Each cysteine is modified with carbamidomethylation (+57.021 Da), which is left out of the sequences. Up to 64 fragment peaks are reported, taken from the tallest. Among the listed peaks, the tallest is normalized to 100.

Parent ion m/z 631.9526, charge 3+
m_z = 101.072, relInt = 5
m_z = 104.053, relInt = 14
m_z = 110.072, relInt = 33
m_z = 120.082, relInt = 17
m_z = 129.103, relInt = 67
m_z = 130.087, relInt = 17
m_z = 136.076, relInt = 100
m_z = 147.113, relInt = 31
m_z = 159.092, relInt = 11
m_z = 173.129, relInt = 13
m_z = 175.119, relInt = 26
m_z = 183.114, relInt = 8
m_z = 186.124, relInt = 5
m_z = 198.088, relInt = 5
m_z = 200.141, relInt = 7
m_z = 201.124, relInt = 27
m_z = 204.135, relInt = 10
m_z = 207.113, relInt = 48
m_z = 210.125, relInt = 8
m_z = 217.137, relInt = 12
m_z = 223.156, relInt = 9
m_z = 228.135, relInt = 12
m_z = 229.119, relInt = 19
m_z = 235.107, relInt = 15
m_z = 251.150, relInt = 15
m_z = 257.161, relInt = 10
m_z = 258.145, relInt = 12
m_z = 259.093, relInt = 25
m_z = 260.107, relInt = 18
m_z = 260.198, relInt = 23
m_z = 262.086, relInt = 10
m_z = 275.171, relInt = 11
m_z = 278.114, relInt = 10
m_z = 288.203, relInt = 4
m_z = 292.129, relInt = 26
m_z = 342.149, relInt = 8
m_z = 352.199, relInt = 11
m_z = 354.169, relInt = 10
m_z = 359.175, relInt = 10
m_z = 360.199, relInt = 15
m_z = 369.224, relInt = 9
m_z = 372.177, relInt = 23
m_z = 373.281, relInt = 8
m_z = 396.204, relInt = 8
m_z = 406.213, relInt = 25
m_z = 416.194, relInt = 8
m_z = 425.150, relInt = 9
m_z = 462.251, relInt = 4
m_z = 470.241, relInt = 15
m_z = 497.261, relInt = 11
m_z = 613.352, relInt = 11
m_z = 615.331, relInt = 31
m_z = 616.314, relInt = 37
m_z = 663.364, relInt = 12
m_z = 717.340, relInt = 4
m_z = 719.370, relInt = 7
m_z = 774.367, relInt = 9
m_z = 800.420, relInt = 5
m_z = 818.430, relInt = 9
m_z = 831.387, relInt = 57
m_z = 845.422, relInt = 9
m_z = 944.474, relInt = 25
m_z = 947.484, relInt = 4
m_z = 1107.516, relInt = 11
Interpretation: AYGAYNM(ox)YLGGGYHGQR (prob. 99%)
PTMs: oxidation on M7
Elemental formula: C84H116N24O25S
Calculated monoisotopic mass: 1892.8264 Da
Mass error: +5.0 ppm
Bonds covered: 10 of 16
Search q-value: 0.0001
Protein: Sulfite reductase [NADPH] subunit beta (cys-4, Q7S8U6)
Protein positions: 1456-1472
Assignments:
- Q immonium, 101.07
- M immonium, 104.05
- H immonium, 110.07
- Y immonium, 136.08
- y1, 175.12
- a2, 207.11
- int(LGG), 228.14
- b2, 235.11
- int(GGY), 278.11
- b3, 292.13
- y6²⁺, 359.18
- y3, 360.20
- y8²⁺, 416.19
- int(YNM(ox)), 425.15
- y4, 497.26
- y6, 717.34
- y7, 774.37
- y8, 831.39
- y9, 944.47
- y10, 1107.52

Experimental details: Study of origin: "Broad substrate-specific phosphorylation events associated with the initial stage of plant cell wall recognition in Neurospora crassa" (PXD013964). Sample: Neurospora crassa. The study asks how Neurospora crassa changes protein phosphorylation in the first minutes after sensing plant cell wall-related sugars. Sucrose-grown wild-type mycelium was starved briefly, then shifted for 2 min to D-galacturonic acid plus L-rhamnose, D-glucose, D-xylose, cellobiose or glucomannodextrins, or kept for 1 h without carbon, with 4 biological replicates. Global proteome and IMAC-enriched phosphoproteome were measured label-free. Experimental condition: strain: FGSC 2489; genotype: wild type; medium: Vogel's salts, pre-grown on 2% sucrose; treatment: D-xylose; dose: 2 mM; time: 2 minute. Protease used: trypsin. The data come from Q Exactive.